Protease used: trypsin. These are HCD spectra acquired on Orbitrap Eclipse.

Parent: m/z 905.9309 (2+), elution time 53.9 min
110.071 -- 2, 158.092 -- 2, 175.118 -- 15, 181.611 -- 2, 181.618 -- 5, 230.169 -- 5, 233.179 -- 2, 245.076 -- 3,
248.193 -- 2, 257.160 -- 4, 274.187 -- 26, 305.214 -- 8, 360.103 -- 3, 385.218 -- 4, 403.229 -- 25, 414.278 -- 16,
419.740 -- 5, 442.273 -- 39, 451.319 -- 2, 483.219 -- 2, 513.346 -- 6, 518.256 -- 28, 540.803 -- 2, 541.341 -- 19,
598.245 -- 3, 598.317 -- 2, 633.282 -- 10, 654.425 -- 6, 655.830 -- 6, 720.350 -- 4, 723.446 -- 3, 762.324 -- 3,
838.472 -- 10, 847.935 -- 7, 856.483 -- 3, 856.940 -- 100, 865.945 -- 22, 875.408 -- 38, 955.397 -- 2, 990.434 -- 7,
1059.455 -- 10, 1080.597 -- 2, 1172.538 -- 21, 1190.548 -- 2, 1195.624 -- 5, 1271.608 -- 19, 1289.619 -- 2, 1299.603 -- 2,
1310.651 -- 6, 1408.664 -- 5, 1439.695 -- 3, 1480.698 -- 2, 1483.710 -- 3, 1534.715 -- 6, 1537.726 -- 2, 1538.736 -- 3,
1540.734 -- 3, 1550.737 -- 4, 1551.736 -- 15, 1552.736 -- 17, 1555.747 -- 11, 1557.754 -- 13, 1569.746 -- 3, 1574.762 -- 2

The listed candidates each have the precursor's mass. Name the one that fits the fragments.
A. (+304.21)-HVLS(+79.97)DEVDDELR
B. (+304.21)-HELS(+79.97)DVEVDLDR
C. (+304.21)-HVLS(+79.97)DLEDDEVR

(+304.21)-HVLS(+79.97)DLEDDEVR, listed as C. Compare the matched b and y ions: 7 for A, 4 for B and 11 for C.

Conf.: confident, 99%
Annotated peaks:
m/z 175.118: y1
m/z 274.187: y2
m/z 403.229: y3
m/z 518.256: y4
m/z 633.282: y5
m/z 762.324: y6
m/z 875.408: y7
m/z 990.434: y8
m/z 442.273: b1
m/z 541.341: b2
m/z 654.425: b3
m/z 158.092: y1-NH3
m/z 257.160: y2-NH3
m/z 385.218: y3-H2O
m/z 1059.455: y9-H3PO4
m/z 1172.538: y10-H3PO4
m/z 1271.608: y11-H3PO4
m/z 723.446: b4-H3PO4
m/z 838.472: b5-H3PO4
m/z 1080.597: b7-H3PO4
m/z 540.803: b7-H3PO4++
m/z 1195.624: b8-H3PO4
m/z 598.317: b8-H3PO4++
m/z 1310.651: b9-H3PO4
m/z 655.830: b9-H3PO4++
m/z 1439.695: b10-H3PO4
m/z 720.350: b10-H3PO4++
m/z 414.278: a1
m/z 513.346: a2
m/z 856.940: prec-H3PO4++
m/z 245.076: internal ED
m/z 360.103: internal EDD
m/z 110.071: imm. H
m/z 305.214: intact tag